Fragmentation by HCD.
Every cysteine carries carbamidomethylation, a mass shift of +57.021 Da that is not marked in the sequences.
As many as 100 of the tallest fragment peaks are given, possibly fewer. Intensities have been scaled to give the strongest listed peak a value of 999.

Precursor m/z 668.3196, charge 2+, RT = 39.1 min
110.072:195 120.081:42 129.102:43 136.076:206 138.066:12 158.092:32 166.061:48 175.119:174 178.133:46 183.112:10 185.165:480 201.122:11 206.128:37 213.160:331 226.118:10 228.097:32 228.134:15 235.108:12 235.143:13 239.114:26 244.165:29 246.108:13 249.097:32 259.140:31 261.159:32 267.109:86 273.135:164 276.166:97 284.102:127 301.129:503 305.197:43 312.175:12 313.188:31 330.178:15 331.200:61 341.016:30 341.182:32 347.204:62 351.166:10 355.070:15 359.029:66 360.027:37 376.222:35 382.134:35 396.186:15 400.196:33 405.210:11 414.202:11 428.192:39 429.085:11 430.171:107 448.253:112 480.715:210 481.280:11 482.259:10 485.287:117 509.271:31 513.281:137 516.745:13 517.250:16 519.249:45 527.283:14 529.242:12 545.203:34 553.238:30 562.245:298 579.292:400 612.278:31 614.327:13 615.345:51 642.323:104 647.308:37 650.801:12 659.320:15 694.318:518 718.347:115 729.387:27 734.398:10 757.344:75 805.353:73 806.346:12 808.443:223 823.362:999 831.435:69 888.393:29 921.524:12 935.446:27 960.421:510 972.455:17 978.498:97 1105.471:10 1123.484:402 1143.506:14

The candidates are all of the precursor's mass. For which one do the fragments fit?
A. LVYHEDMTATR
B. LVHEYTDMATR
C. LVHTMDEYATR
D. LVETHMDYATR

Which one? A, LVYHEDMTATR.

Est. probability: 99%
Annotated peaks:
imm H: 110.072
imm Y: 136.076
y1-NH3: 158.092
y1: 175.119
a2: 185.165
b2: 213.160
internal HE-CO: 239.114
internal HE-H2O: 249.097
y2-NH3: 259.140
internal HE: 267.109
internal YH-CO: 273.135
y2: 276.166
internal YH: 301.129
y3-NH3: 330.178
y3: 347.204
b3: 376.222
internal HED: 382.134
internal VYH: 400.196
internal YHE: 430.171
y4: 448.253
y8^2: 480.715
a4: 485.287
b4: 513.281
internal VYHE: 529.242
y9-H2O^2: 553.238
y9^2: 562.245
y5: 579.292
a5: 614.327
b5: 642.323
parent-H2O^2: 659.320
y6: 694.318
y7-H2O: 805.353
y7: 823.362
b7: 888.393
y8: 960.421
y9-H2O: 1105.471
y9: 1123.484
b10-H2O: 1143.506